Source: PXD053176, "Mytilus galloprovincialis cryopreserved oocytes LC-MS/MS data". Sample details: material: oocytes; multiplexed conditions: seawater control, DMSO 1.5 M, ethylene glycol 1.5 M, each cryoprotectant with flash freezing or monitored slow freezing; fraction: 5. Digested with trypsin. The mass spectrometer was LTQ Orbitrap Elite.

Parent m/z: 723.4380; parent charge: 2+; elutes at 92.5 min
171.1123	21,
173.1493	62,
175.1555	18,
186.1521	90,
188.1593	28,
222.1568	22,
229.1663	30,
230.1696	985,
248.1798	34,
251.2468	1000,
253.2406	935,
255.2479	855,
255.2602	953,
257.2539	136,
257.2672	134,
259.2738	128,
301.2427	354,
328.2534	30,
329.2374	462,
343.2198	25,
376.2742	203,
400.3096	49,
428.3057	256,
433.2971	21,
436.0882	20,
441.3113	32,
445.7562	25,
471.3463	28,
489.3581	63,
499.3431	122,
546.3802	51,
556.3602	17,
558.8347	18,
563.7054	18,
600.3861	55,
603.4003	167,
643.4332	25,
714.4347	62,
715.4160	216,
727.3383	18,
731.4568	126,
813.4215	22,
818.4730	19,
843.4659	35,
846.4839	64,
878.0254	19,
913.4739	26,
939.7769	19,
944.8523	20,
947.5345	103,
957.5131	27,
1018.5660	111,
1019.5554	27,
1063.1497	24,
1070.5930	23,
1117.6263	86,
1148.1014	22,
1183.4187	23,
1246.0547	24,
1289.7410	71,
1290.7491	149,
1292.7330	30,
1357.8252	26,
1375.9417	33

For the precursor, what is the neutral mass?
1444.861 Da, which is the difference m/z − 1.00728 multiplied by 2.

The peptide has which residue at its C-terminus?
Lysine, symbol K.

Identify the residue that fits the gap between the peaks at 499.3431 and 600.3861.
The residue matching the gap of 101.0430 is threonine (T), residue mass 101.0477.

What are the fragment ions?
376.27 y1
489.36 y2
546.38 y3
603.40 y4
731.46 y5
846.48 y6
947.53 y7
1018.57 y8
1117.63 y9
329.24 b1
428.31 b2
499.34 b3
600.39 b4
715.42 b5
843.47 b6
957.51 b8
1070.59 b9
301.24 a1
400.31 a2
471.35 a3
714.43 p-H2O^2
230.17 tag ion

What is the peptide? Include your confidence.
(+229.16)-VVATDQGGLK(+229.16) (99%)

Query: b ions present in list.
b1, b2, b3, b4, b5, b6, b8 and b9.